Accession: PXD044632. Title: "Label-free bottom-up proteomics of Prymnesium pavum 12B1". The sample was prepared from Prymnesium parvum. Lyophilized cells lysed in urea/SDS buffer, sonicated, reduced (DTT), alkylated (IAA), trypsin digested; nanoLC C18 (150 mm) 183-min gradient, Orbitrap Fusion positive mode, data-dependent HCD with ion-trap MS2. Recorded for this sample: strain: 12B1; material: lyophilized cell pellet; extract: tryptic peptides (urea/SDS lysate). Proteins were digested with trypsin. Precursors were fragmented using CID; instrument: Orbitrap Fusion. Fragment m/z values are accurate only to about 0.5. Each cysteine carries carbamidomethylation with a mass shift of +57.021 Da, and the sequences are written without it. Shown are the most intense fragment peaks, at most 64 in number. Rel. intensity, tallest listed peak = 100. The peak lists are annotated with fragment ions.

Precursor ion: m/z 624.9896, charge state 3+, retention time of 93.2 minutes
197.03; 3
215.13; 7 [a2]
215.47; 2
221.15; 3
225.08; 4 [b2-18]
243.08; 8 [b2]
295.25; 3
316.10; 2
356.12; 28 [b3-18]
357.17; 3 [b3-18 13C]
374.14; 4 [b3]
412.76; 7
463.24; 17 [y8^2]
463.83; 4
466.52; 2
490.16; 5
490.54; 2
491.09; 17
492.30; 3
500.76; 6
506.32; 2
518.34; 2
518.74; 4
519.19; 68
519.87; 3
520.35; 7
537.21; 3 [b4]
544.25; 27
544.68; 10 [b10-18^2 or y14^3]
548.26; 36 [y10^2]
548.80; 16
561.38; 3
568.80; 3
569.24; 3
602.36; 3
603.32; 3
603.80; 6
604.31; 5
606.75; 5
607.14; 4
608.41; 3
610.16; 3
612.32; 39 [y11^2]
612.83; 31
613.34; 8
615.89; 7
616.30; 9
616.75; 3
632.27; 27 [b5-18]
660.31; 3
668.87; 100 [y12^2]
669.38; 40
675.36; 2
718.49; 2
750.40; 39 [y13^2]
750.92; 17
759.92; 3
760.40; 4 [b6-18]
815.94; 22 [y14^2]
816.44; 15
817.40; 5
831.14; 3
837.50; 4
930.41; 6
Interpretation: EIMYLQGLTGHDNIIR
Confidence: secure
Alternative assignments: none
PTMs: none | Formula: C82H133N23O25S | Calculated mass: 1871.9564 Da | Backbone bonds with an ion: 6 of 15 | From protein: Mitogen-activated protein kinase (AB1Y20_002178, A0AB34J770) | Precursor neutral mass: 1871.947 Da | Order taken from the database: E1-I2, G7-L8, T9-R16